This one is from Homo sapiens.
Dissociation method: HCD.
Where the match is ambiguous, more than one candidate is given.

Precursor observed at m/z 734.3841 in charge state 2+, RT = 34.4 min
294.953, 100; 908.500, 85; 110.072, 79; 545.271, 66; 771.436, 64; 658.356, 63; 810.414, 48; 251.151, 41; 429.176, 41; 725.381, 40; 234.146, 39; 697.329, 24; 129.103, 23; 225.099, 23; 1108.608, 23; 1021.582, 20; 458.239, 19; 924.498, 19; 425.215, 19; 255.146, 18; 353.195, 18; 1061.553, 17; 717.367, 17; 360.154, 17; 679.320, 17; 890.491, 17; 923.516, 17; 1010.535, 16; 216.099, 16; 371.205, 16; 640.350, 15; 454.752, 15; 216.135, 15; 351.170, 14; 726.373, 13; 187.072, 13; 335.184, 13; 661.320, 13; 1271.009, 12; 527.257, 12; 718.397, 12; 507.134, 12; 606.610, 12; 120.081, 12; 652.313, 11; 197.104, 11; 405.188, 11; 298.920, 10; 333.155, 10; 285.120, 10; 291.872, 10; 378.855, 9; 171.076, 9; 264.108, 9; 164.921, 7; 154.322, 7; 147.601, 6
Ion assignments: 234.146 [y2], 371.205 [y3], 458.239 [y4], 545.271 [y5], 658.356 [y6], 771.436 [y7], 908.500 [y8], 454.752 [y8++], 1021.582 [y9], 1108.608 [y10], 360.154 [b4], 697.329 [b7], 810.414 [b8], 1010.535 [b10], 129.103 [y1-H2O], 216.135 [y2-H2O], 353.195 [y3-H2O], 527.257 [y5-H2O], 640.350 [y6-H2O], 890.491 [y8-H2O], 429.176 [b5-H2O], 679.320 [b7-H2O], 725.381 [p-H2O++], 197.104 [SH-CO internal], 216.099 [NT internal], 225.099 [SH internal], 251.151 [LH internal], 425.215 [LSSH internal], 110.072 [immonium H]
Possible sequences:
* GSNTSLHLLSSHSK - confident
Mods: none
Elemental formula: C61H102N20O22
Calculated mass: 1466.7478 Da
Mass error: +4.0 ppm
Share of listed intensity explained: 68%
Protein match: Transmembrane protein 200A (TMEM200A, Q86VY9)
Location: 383-396